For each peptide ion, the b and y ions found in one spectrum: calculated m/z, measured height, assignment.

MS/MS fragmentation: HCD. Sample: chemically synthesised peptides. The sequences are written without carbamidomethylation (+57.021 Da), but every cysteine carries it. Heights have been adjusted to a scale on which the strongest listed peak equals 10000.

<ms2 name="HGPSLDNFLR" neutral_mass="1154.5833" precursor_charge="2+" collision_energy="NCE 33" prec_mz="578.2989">
<masses>175.119 195.088 288.203 361.167 379.172 435.271 481.259 492.257 509.769 549.314 607.283 664.341 721.326 777.425 864.457 868.395 961.510 981.479 1018.532</masses>
<heights>2781 7515 371 166 160 240 565 244 288 2898 573 1250 293 754 1909 493 9038 199 10000</heights>
<assignment>"y1" "b2" "y2" "b7 2+" "b4" "y3" "y8 2+" "b5" "y9 2+" "y4" "b6" "y5" "b7" "y6" "y7" "b8" "y8" "b9" "y9"</assignment>
</ms2>

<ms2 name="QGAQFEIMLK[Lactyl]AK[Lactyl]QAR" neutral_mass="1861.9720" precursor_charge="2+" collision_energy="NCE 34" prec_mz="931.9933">
<masses>175.119 186.087 246.156 257.124 574.331 645.368 845.484 958.568 1089.609 1202.693 1331.735 1478.804 1606.862 1688.868</masses>
<heights>10000 933 563 1649 717 1759 1862 1517 2012 2314 1708 1564 796 813</heights>
<assignment>"y1" "b2" "y2" "b3" "y4" "y5" "y6" "y7" "y8" "y9" "y10" "y11" "y12" "b14"</assignment>
</ms2>

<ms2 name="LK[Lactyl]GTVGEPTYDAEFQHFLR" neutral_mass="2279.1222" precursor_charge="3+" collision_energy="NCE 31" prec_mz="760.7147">
<masses>175.119 286.669 288.203 314.207 314.687 350.698 371.229 427.735 435.271 472.277 478.258 524.272 571.345 572.330 581.786 628.366 663.317 700.389 713.841 757.409 762.367 826.889 847.457 855.400 904.934 955.458 976.500 983.968 996.971 1047.537 1084.026 1162.564 1304.637 1325.627 1426.675 1523.728</masses>
<heights>4890 505 4336 8076 97 57 1895 153 2949 2428 182 427 862 3445 569 290 2196 3345 782 1083 10000 287 4766 1766 442 425 2830 1394 135 4819 571 4021 124 1545 1725 4294</heights>
<assignment>"y1" "y4 2+" "y2" "b2" "b6 2+" "y5 2+" "b3" "b8 2+" "y3" "b4" "b9 2+" "y8 2+" "b5" "y4" "y9 2+" "b6" "y10 2+" "y5" "y11 2+" "b7" "y12 2+" "y13 2+" "y6" "y14 2+" "y15 2+" "y16 2+" "y7" "y17 2+" "b17 2+" "y8" "y18 2+" "y9" "b12" "y10" "y11" "y12"</assignment>
</ms2>

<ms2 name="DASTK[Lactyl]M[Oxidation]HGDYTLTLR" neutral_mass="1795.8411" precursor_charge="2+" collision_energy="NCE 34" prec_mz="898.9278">
<masses>175.119 187.071 288.203 389.251 502.335 538.280 603.382 611.798 766.446 805.896 841.414 881.473 938.494 1075.553 1222.589</masses>
<heights>5557 1786 786 1121 1068 1797 1396 963 4331 1338 1082 1409 10000 8989 1642</heights>
<assignment>"y1" "b2" "y2" "y3" "y4" "y9 2+" "y5" "y10 2+" "y6" "y13 2+" "y14 2+" "y7" "y8" "y9" "y10"</assignment>
</ms2>

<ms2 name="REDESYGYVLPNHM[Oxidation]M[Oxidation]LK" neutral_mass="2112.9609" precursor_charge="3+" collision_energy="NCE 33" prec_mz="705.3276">
<masses>147.113 260.197 401.178 407.232 419.172 451.715 500.704 508.257 530.221 554.268 617.253 691.327 780.316 805.370 837.337 902.422 1000.401 1015.506 1099.469 1212.553</masses>
<heights>2405 391 602 338 607 2461 490 739 482 447 993 953 874 809 8315 5063 10000 907 6621 2274</heights>
<assignment>"y1" "y2" "b3" "y3" "b7 2+" "y7 2+" "b8 2+" "y8 2+" "b4" "y4" "b5" "y5" "b6" "y6" "b7" "y7" "b8" "y8" "b9" "b10"</assignment>
</ms2>

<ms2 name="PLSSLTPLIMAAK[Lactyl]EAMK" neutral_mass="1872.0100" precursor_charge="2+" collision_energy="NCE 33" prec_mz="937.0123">
<masses>147.113 211.144 278.153 298.176 349.190 385.208 478.233 498.292 599.340 678.349 749.386 820.423 951.464 1064.548 1274.685 1375.732 1488.816 1575.849 1662.880</masses>
<heights>1334 4805 421 3386 1443 2365 863 995 1348 1625 1388 1912 1969 1339 10000 3169 434 728 1748</heights>
<assignment>"y1" "b2" "y2" "b3" "y3" "b4" "y4" "b5" "b6" "y5" "y6" "y7" "y8" "y9" "y11" "y12" "y13" "y14" "y15"</assignment>
</ms2>

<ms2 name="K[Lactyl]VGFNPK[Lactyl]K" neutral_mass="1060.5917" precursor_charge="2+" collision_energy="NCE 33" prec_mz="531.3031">
<masses>147.113 300.192 347.229 357.213 444.282 504.282 558.325 618.325 705.393 715.377 762.414 861.483 915.493</masses>
<heights>1004 1302 644 673 6118 142 1247 443 525 231 10000 2194 52</heights>
<assignment>"y1" "b2" "y2" "b3" "y3" "b4" "y4" "b5" "y5" "b6" "y6" "y7" "b7"</assignment>
</ms2>

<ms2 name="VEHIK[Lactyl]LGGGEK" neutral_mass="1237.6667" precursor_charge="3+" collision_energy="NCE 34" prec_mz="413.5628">
<masses>147.113 167.092 183.592 195.603 224.114 229.118 240.134 276.155 333.177 340.192 366.177 390.198 437.256 447.220 479.261 505.785 560.304 570.306 679.377 760.420 873.504</masses>
<heights>5098 118 73 303 224 462 821 629 1779 317 8945 2729 374 10000 3159 961 4399 147 2051 2937 2053</heights>
<assignment>"y1" "y3 2+" "b3 2+" "y4 2+" "y5 2+" "b2" "b4 2+" "y2" "y3" "b5 2+" "b3" "y4" "y8 2+" "y5" "b4" "y9 2+" "y6" "y10 2+" "b5" "y7" "y8"</assignment>
</ms2>

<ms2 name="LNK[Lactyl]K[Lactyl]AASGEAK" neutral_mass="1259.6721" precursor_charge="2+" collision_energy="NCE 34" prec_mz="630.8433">
<masses>147.113 218.150 228.134 347.193 404.214 417.222 428.250 491.246 517.280 522.272 557.791 562.283 574.301 628.366 633.320 699.404 770.441 833.436 1033.552 1043.537 1147.595</masses>
<heights>1597 3618 1821 407 1508 184 4531 2896 2498 450 139 4265 858 334 10000 260 125 7412 4597 528 977</heights>
<assignment>"y1" "y2" "b2" "y3" "y4" "y8 2+" "b3" "y5" "y9 2+" "b9 2+" "b10 2+" "y6" "y10 2+" "b4" "y7" "b5" "b6" "y8" "y9" "b9" "y10"</assignment>
</ms2>

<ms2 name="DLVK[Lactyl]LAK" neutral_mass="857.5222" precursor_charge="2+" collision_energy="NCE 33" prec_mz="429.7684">
<masses>147.113 218.150 229.118 266.179 315.713 328.187 331.234 372.255 528.303 531.350 630.419 641.387 743.503</masses>
<heights>2668 4822 4465 58 725 354 4595 99 163 8530 10000 63 167</heights>
<assignment>"y1" "y2" "b2" "y4 2+" "y5 2+" "b3" "y3" "y6 2+" "b4" "y4" "y5" "b5" "y6"</assignment>
</ms2>

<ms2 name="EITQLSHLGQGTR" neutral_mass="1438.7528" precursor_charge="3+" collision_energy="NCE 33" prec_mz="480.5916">
<masses>175.119 243.134 276.167 333.188 384.709 428.225 461.247 484.767 518.268 548.797 599.320 631.352 768.411 855.443 968.527</masses>
<heights>3188 538 339 1282 4368 3210 972 3245 10000 1010 2991 6738 2710 4390 2715</heights>
<assignment>"y1" "b2" "y2" "y3" "y7 2+" "y8 2+" "y4" "y9 2+" "y5" "y10 2+" "y11 2+" "y6" "y7" "y8" "y9"</assignment>
</ms2>

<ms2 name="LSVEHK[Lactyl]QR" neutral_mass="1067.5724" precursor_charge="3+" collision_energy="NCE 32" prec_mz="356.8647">
<masses>175.119 201.123 300.192 303.178 320.680 385.201 434.735 478.251 503.294 640.353 769.395 868.464</masses>
<heights>2357 3318 29 691 4353 2588 10000 8228 1725 4622 4363 108</heights>
<assignment>"y1" "b2" "b3" "y2" "y4 2+" "y5 2+" "y6 2+" "y7 2+" "y3" "y4" "y5" "y6"</assignment>
</ms2>

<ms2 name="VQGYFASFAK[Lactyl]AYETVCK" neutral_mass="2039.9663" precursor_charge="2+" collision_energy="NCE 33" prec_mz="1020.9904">
<masses>147.113 228.134 285.156 535.763</masses>
<heights>3550 10000 7744 3530</heights>
<assignment>"y1" "b2" "b3" "y8 2+"</assignment>
</ms2>